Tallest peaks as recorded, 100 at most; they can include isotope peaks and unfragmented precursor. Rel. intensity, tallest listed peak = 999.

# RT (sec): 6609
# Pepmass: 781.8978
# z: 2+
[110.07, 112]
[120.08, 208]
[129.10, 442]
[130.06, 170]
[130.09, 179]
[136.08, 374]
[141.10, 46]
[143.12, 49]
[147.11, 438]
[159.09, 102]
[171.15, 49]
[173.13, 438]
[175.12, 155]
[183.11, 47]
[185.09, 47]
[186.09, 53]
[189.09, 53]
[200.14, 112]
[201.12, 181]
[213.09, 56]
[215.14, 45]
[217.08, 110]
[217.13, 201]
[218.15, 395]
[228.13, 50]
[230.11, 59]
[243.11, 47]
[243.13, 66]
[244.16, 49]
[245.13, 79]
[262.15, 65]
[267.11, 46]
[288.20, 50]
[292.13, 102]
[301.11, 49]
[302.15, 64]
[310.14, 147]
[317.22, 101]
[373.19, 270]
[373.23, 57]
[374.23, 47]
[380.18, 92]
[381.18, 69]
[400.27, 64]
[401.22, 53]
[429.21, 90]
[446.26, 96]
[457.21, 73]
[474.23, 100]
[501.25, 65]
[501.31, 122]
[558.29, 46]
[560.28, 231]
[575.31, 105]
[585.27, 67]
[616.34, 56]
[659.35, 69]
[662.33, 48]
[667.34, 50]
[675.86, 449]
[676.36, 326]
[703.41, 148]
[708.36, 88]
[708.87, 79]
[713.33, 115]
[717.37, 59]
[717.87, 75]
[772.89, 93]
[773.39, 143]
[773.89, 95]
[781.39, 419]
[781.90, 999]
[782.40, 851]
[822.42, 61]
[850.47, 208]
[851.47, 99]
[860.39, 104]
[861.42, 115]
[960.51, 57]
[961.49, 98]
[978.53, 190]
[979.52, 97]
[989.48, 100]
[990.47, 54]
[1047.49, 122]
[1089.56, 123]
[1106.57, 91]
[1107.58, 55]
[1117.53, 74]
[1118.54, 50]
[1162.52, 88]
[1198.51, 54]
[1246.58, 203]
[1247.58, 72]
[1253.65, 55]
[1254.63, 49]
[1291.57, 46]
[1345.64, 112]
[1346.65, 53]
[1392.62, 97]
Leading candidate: (-17.03)-QTPFQQFKEEVAK (prob. 0.99)
Modifications: cyclisation to pyroglutamate on the N-terminus | Formula: C72H107N17O22 | Share of listed intensity explained: 64% | Cleavages seen: 11 of 12 | Measured neutral mass: 1561.781 Da
Annotated peaks: 147.11 = y(1) | 218.15 = y(2) | 317.22 = y(3) | 446.26 = y(4) | 575.31 = y(5) | 703.41 = y(6) | 850.47 = y(7) | 978.53 = y(8) | 1106.57 = y(9) | 1253.65 = y(10) | 675.86 = y(11) 2+ | 213.09 = b(2) | 310.14 = b(3) | 457.21 = b(4) | 585.27 = b(5) | 713.33 = b(6) | 860.39 = b(7) | 1117.53 = b(9) | 1246.58 = b(10) | 1345.64 = b(11) | 129.10 = y(1)-H2O | 130.09 = y(1)-NH3 | 200.14 = y(2)-H2O | 201.12 = y(2)-NH3 | 960.51 = y(8)-H2O | 961.49 = y(8)-NH3 | 1089.56 = y(9)-NH3 | 667.34 = y(11)-NH3 2+ | 717.37 = y(12)-H2O 2+ | 717.87 = y(12)-NH3 2+ | 292.13 = b(3)-H2O | 185.09 = a(2) | 429.21 = a(4) | 772.89 = parent-H2O 2+ | 773.39 = parent-NH3 2+ | 781.90 = parent 2+ | 217.13 = internal PF-CO | 245.13 = internal PF | 373.19 = internal PFQ | 474.23 = internal TPFQ | 501.25 = internal PFQQ | 120.08 = immonium F | 676.36 = y(11) 2+ iso1 | 773.89 = parent-NH3 2+ iso1 | 782.40 = parent 2+ iso1 | 979.52 = y(8) iso1 | 1107.58 = y(9) iso1 | 1118.54 = b(9) iso1 | 1247.58 = b(10) iso1 | 1346.65 = b(11) iso1
Probable co-eluting peptide: SLSELEM(+15.99)FTEDGENMDTPKR/3 at m/z 782.35, with 175.12 = y(1) | 400.27 = y(3) | 501.31 = y(4) | 616.34 = y(5) | 861.42 = y(7) | 990.47 = y(8) | 1047.49 = y(9) | 1162.52 = y(10) | 1392.62 = y(12)

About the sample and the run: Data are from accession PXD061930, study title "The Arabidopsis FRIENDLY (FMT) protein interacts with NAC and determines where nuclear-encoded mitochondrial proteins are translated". Material from Arabidopsis thaliana was analysed. The study asks which proteins are near the Arabidopsis FRIENDLY (FMT) protein during translation, using TurboID proximity labelling. Seedlings expressing Turbo-FMT or the Turbo-YFP control were labelled with biotin, with or without prior cycloheximide to block translation. Biotinylated proteins were purified and identified by LC-MS/MS. Peptides were generated by digestion with trypsin. Instrument used: Q Exactive Plus.